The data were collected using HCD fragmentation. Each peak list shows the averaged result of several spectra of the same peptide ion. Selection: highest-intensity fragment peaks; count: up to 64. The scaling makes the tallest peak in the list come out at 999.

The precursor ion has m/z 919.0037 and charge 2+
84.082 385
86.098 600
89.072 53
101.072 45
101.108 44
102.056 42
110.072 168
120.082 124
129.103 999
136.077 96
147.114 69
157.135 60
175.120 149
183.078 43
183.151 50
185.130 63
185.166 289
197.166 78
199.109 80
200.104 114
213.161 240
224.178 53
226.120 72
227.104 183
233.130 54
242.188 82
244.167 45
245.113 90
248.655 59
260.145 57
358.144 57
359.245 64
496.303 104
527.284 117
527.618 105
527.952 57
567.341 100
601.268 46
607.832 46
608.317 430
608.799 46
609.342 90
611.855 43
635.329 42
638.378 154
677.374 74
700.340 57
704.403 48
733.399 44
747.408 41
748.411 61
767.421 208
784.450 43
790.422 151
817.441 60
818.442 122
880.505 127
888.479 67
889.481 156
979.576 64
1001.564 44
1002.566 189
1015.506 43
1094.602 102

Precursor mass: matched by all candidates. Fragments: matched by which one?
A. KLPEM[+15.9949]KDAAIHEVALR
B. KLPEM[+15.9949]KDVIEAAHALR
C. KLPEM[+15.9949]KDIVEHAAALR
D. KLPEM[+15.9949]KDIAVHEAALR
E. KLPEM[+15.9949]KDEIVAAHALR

KLPEM[+15.9949]KDVIEAAHALR, option B.

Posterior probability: 0.95
Annotation: 86.098 = immonium L/I, 84.082 = immonium K-NH3, 767.421 = y7, 110.072 = immonium H, 638.378 = y6, 175.120 = y1, 880.505 = y8, 496.303 = y4, 1094.602 = y10, 567.341 = y5, 242.188 = b2, 359.245 = y3, 979.576 = y9, 224.178 = b2-H2O, 101.108 = a1, 611.855 = y11^2, 102.056 = immonium E